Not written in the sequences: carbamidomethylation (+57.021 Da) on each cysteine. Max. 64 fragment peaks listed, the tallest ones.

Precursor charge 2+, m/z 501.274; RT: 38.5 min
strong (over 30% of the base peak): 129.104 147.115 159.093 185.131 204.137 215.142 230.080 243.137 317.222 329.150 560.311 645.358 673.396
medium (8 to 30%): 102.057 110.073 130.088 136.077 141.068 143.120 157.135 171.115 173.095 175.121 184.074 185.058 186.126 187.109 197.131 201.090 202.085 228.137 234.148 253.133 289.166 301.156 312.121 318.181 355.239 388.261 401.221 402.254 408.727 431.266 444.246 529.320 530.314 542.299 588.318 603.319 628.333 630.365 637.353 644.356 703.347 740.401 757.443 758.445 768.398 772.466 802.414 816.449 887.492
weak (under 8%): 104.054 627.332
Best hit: NDVLEINGK - firm, 99%
Calculated monoisotopic mass: 1000.5189 Da
Intensity explained: 41%
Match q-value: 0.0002
Protein match: Signal peptidase I (lepB, A0AAW9JU86)
Protein's organism: Carnobacterium maltaromaticum
Stretches of unproven order: none
Annotation: 102.06 imm(E) | 129.10 y1-H2O | 130.09 y1-NH3 | 147.12 y1 | 186.13 y2-H2O | 187.11 y2-NH3 | 202.09 a2 | 204.14 y2 | 230.08 b2 | 301.16 a3 | 312.12 b3-NH3 | 318.18 y3 | 329.15 b3 | 431.27 y4 | 444.25 y8++ | 542.30 y5-H2O | 560.31 y5 | 673.40 y6 | 772.47 y7 | 887.49 y8
Probable second peptide in the scan: ELINQLNR [z=2] - 175.12 y1 | 243.14 b2 | 289.17 y2 | 402.25 y3 | 530.31 y4 | 644.36 y5 | 757.44 y6

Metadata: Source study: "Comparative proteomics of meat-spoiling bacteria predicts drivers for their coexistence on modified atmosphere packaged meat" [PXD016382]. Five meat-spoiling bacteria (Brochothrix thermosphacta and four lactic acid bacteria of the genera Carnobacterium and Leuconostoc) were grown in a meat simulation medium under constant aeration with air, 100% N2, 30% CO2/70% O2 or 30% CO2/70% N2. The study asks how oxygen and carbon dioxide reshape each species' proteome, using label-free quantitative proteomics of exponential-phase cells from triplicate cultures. Conditions of this sample: material: bacterial cells; medium: meat simulation medium; time: exponential growth phase. Protein cleavage by trypsin. The instrument was Q Exactive HF-X, and the fragmentation method was HCD.